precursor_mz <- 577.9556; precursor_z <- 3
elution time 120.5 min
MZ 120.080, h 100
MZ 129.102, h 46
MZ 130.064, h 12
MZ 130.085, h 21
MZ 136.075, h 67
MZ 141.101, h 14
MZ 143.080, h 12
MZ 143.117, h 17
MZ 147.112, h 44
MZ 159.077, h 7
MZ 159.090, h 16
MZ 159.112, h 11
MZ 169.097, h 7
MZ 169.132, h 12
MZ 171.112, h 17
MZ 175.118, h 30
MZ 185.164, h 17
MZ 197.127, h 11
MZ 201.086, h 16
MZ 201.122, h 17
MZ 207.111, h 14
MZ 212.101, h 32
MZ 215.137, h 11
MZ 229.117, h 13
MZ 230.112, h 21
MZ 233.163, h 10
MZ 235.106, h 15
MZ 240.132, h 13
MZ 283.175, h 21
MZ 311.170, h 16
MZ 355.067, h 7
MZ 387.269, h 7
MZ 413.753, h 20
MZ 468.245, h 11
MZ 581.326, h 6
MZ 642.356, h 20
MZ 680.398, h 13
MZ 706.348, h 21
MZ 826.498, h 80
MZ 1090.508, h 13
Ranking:
- IGSAELAFEHAAWMAK (0.60)
Matched peaks: 120.080 = imm. F; 129.102 = y1-H2O; 130.085 = y1-NH3; 143.117 = a2; 147.112 = y1; 159.090 = imm. W; 171.112 = b2; 201.122 = y2-NH3; 240.132 = b3-H2O; 311.170 = b4-H2O; 642.356 = b7; 1090.508 = y9

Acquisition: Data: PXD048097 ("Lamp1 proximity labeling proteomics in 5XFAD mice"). The sample analysed here came from Mus musculus. Proximity-labeled proteins enriched, separated by gel; gel slices reduced (DTT), alkylated (iodoacetamide), trypsin-digested in-gel, peptides extracted with 80% ACN/0.1% TFA; LC-MS/MS on Q Exactive. Recorded for this sample: treatment: proximity labeling with Lamp1 bait. The digestion used trypsin. The measurements used Q Exactive as the mass spectrometer and HCD for fragmentation.